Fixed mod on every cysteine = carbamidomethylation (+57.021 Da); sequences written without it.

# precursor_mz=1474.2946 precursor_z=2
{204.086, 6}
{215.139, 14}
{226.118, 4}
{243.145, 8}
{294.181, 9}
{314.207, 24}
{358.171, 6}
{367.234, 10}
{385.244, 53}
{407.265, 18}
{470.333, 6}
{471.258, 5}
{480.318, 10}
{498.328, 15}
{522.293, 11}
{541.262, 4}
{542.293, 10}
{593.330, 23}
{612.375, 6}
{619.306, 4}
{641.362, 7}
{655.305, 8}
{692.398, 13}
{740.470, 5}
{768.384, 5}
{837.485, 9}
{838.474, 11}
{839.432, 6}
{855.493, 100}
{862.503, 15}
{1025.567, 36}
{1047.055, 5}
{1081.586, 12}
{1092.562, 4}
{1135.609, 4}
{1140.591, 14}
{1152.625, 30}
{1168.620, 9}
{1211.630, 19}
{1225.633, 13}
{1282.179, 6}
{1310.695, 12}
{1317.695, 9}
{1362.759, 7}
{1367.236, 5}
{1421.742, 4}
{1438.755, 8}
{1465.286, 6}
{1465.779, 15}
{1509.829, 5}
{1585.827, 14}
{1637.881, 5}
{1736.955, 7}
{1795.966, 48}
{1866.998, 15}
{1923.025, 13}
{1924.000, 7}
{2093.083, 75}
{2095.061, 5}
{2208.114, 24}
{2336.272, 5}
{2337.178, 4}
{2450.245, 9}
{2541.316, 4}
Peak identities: {"b8": 855.493, "y19": 2093.083, "b4": 385.244, "y16": 1795.966, "y9": 1025.567, "b11": 1152.625, "y20": 2208.114, "b3": 314.207, "y5": 593.330, "y11": 1211.630, "y3": 407.265, "b5": 498.328, "precursor-NH3(2+)": 1465.779, "y8": 862.503, "y17": 1866.998, "y14": 1585.827, "b2": 215.139, "y10": 1140.591, "y22(2+)": 1225.633, "y6": 692.398, "b18": 1923.025, "y12": 1310.695, "b10": 1081.586, "y4": 522.293, "b8-NH3": 838.474, "b5-H2O": 480.318, "b4-H2O": 367.234, "y2": 294.181, "y22": 2450.245, "b8-H2O": 837.485, "y24(2+)": 1317.695, "y21(2+)": 1168.620, "y13": 1438.755, "int. NK": 243.145, "b13": 1362.759, "b16": 1736.955, "int. NKD": 358.171, "b6": 612.375, "precursor-H2O(2+)": 1465.286, "y23(2+)": 1282.179, "a5": 470.333, "int. INKD": 471.258, "y25(2+)": 1367.236, "b14": 1509.829, "b7": 740.470, "b15": 1637.881, "y19(2+)": 1047.055, "b11-NH3": 1135.609, "b24": 2541.316, "y13-NH3": 1421.742}
Candidates, best first: {"TIVAINKDPEAPIFQVADYGLVADLFK": "99%"}
Molecular formula: C138H215N31O40; Theoretical neutral mass: 2946.5743 Da; Protein match: Electron transfer flavoprotein subunit alpha (PSYICH_LOCUS4205, A0A9P0CMN7); Protein positions: 293-319

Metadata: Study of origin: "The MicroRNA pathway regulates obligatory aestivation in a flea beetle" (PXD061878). Species of origin: Psylliodes chrysocephalus. Experimental condition: material: whole body, adult females (pool of 4). Digestion protease: trypsin. Instrument: Q Exactive; fragmentation: HCD.